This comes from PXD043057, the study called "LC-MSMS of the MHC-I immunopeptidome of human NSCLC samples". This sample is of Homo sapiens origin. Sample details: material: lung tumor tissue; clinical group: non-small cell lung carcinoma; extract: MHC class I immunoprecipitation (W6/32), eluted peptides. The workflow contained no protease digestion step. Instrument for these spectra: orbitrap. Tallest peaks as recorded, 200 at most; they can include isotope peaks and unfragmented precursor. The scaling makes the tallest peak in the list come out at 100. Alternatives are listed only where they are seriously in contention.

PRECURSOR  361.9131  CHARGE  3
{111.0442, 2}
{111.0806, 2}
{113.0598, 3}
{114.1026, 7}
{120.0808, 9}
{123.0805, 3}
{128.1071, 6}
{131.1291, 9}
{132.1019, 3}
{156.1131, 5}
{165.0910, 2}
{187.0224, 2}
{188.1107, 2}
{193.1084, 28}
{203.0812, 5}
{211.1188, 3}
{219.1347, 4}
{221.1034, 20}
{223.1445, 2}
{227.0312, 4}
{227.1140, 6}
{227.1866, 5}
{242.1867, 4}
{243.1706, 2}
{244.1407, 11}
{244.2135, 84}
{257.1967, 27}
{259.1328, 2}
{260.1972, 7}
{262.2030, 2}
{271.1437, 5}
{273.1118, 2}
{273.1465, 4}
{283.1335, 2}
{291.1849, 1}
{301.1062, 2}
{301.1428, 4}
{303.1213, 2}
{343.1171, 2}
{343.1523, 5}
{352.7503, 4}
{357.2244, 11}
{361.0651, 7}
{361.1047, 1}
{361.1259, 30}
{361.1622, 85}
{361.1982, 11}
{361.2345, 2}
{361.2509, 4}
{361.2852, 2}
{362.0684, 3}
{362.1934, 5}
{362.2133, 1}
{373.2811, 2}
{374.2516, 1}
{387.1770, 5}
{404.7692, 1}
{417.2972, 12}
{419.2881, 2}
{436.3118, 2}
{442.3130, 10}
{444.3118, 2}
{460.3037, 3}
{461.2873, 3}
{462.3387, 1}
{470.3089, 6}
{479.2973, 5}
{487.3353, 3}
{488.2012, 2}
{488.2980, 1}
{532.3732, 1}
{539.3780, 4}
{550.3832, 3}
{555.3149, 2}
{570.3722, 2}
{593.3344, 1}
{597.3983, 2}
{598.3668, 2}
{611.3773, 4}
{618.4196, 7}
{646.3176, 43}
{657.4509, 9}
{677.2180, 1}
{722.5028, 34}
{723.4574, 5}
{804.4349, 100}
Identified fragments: 132.1019 -> y1 +I | 260.1972 -> y2 +K | 373.2811 -> y3 +L | 244.1407 -> b2 +SR | 357.2244 -> b3 +L | 470.3089 -> b4 +I | 598.3668 -> b5 +Q | 242.1867 -> y2-18 | 243.1706 -> y2-17 | 597.3983 -> y5-17 | 227.1140 -> b2-17 | 442.3130 -> a4 | 570.3722 -> a5
Peptide candidates: {"SRLIQILKI": 0.90}
Modified residues: none
Error: -0.1 ppm
Share of listed intensity explained: 9%
Backbone bonds with an ion: 7 of 8
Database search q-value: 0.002
Organism: Homo sapiens
Neutral mass: 1082.717 Da